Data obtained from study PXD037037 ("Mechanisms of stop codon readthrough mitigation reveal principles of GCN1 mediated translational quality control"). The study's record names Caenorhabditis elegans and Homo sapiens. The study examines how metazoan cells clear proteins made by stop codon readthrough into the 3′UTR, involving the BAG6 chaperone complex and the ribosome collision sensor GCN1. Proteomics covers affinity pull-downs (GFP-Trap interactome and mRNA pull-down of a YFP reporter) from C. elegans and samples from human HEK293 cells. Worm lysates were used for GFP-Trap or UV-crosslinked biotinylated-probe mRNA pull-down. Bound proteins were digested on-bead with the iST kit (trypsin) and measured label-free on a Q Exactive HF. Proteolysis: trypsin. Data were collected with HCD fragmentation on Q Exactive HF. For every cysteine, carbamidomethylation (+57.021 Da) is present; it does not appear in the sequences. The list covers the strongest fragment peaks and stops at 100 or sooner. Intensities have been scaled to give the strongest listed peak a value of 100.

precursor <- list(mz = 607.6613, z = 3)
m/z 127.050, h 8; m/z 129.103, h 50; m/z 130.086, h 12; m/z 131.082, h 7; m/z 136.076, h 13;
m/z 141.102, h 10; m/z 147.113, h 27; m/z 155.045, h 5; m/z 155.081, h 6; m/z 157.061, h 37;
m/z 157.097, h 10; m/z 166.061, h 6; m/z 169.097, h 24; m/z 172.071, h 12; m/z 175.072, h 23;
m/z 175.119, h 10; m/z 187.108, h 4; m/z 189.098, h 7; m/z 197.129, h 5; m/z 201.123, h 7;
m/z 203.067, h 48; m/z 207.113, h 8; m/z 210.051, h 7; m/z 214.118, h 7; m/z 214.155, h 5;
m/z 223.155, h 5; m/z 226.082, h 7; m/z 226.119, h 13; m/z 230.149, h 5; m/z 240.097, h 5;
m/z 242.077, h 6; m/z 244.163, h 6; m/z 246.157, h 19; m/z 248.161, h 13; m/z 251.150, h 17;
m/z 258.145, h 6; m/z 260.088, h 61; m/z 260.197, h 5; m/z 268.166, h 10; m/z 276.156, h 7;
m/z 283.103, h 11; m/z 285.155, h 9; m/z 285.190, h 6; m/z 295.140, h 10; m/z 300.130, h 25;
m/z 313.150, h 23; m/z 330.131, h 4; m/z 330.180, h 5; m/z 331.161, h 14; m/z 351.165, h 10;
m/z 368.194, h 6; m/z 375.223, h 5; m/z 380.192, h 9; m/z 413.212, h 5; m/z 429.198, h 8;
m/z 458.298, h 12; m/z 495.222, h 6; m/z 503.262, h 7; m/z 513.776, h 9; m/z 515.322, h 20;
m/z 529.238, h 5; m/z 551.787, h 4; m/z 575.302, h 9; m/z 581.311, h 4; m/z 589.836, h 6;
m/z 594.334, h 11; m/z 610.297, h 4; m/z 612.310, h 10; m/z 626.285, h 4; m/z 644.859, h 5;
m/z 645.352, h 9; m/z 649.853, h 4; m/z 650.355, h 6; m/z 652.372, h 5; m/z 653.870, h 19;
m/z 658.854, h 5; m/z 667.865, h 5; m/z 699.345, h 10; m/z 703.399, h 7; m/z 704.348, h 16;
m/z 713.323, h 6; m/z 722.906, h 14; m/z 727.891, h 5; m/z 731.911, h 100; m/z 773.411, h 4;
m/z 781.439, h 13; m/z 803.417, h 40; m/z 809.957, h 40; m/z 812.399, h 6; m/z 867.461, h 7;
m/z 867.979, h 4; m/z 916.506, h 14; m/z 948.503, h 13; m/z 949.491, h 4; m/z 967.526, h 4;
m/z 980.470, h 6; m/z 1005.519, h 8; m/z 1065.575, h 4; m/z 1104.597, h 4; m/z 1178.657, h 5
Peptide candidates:
- SDGVGVQLQREHGPLTK (confidence 0.99)
Monoisotopic mass: 1819.9541 Da
Mass error: +4.4 ppm
Share of listed intensity explained: 45%
Bond coverage: 12 of 16
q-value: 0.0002
Taxon: Caenorhabditis elegans
Measured neutral mass: 1819.962 Da
Peak assignments:
- y13(2+), 731.911
- b3, 260.088
- y1-H2O, 129.103
- b2, 203.067
- y15(2+), 809.957
- y1, 147.113
- a2, 175.072
- y5, 515.322
- y11(2+), 653.870
- y13-H2O(2+), 722.906
- y2, 248.161
- y14(2+), 781.439
- y1-NH3, 130.086
- y4, 458.298
- internal GPL, 268.166
- y11-NH3(2+), 645.352
- internal GVQ, 285.155
- y12(2+), 703.399
- internal GVG, 214.118
- b3-H2O, 242.077
- y10(2+), 589.836
- y2-H2O, 230.149
- y6, 652.372
- y11-H2O(2+), 644.859
- y10, 1178.657
- b7-NH3, 626.285
- y9, 1065.575